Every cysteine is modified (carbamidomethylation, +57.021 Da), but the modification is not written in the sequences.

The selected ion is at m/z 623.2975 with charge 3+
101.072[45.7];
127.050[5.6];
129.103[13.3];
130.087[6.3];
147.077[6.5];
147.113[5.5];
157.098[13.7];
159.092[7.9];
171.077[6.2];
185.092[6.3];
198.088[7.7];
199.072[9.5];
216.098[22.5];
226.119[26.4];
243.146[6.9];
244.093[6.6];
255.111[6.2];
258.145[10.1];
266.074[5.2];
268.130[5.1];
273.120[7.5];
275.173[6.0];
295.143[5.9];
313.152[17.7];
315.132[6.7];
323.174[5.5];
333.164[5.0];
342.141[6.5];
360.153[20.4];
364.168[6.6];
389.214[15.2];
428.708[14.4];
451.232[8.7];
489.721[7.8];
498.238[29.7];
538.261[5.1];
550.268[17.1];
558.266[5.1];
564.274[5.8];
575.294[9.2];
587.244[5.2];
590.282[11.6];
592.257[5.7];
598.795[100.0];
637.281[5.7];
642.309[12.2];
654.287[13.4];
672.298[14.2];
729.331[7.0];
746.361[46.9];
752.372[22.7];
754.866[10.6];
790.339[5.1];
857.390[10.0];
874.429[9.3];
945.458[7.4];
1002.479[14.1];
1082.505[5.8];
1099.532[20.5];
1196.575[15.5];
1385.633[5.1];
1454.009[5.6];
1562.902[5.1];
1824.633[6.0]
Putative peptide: GSQSPQSPPGAQGNWNQK
Confidence: almost certain, 99%
Monoisotopic mass: 1866.8609 Da
Explained intensity: 76%
Precursor neutral mass: 1866.871 Da
Residues the ladder does not order: G1-Q3, P5-Q6, G13-N14
Fragment ions:
101.072[45.7] = immonium Q;
127.050[5.6] = b2-H2O;
129.103[13.3] = y1-H2O;
130.087[6.3] = y1-NH3;
147.077[6.5] = n/a;
147.113[5.5] = y1;
157.098[13.7] = int SP-CO;
159.092[7.9] = immonium W;
171.077[6.2] = n/a;
185.092[6.3] = int SP;
198.088[7.7] = int SQ-H2O;
199.072[9.5] = n/a;
216.098[22.5] = int SQ;
226.119[26.4] = int PQ;
243.146[6.9] = n/a;
244.093[6.6] = n/a;
255.111[6.2] = b3-H2O;
258.145[10.1] = y2-NH3;
266.074[5.2] = n/a;
268.130[5.1] = n/a;
273.120[7.5] = b3;
275.173[6.0] = y2;
295.143[5.9] = int QSP-H2O;
313.152[17.7] = int QSP;
315.132[6.7] = n/a;
323.174[5.5] = int PPGA;
333.164[5.0] = n/a;
342.141[6.5] = b4-H2O;
360.153[20.4] = b4;
364.168[6.6] = n/a;
389.214[15.2] = y3;
428.708[14.4] = n/a;
451.232[8.7] = int PPGAQ;
489.721[7.8] = n/a;
498.238[29.7] = n/a;
538.261[5.1] = n/a;
550.268[17.1] = y10^2+;
558.266[5.1] = y4-NH3;
564.274[5.8] = n/a;
575.294[9.2] = y4;
587.244[5.2] = n/a;
590.282[11.6] = y11-NH3^2+;
592.257[5.7] = n/a;
598.795[100.0] = y11^2+;
637.281[5.7] = n/a;
642.309[12.2] = y12^2+;
654.287[13.4] = b7-H2O;
672.298[14.2] = b7;
729.331[7.0] = y6-NH3;
746.361[46.9] = y6;
752.372[22.7] = n/a;
754.866[10.6] = y14^2+;
790.339[5.1] = n/a;
857.390[10.0] = y7-NH3;
874.429[9.3] = y7;
945.458[7.4] = y8;
1002.479[14.1] = y9;
1082.505[5.8] = y10-NH3;
1099.532[20.5] = y10;
1196.575[15.5] = y11;
1385.633[5.1] = n/a;
1454.009[5.6] = n/a;
1562.902[5.1] = n/a;
1824.633[6.0] = n/a

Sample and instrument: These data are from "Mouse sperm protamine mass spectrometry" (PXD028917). The specimen is from Mus musculus. Sample conditions: material: sperm; extract: acid-extracted protein, gel band of protamine 1 and 2. Digestion protease: trypsin. What were the spectra measured on? Q Exactive.